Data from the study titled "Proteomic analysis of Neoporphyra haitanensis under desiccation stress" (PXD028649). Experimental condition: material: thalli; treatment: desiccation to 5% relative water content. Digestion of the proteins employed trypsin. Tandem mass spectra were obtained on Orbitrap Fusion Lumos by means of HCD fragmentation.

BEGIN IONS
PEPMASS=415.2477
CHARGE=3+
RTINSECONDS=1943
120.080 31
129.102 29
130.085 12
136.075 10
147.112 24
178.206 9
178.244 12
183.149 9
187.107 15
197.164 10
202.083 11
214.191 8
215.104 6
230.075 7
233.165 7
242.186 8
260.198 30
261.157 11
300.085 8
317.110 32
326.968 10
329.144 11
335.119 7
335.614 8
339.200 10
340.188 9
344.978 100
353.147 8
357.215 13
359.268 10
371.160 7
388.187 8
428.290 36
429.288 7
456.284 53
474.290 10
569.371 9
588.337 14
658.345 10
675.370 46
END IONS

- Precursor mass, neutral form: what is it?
  1242.721 Da, from (m/z − 1.00728) × 3.

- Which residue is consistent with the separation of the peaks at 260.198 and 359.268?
  The interval measures 99.070 and matches valine (V), residue mass 99.068.

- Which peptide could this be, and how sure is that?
  KLDVLSNDVLK
Confidence: high, 99%

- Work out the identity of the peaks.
  - y1-H2O, 129.10
- y1-NH3, 130.09
- y1, 147.11
- a2, 214.19
- b2, 242.19
- y2, 260.20
- SND internal, 317.11
- NDV internal, 329.14
- b3-H2O, 339.20
- b3-NH3, 340.19
- b3, 357.22
- y3, 359.27
- a4, 428.29
- b4, 456.28
- y4, 474.29
- b5, 569.37
- y5, 588.34
- y6-NH3, 658.35
- y6, 675.37

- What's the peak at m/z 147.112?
  What appears at m/z 147.112 is y1, namely the last residue (K), charge 1+.

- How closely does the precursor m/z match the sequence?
  m/z calculated: 415.2467. Resulting error: +2.3 ppm.

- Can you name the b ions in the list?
  b2, b3, b4 and b5.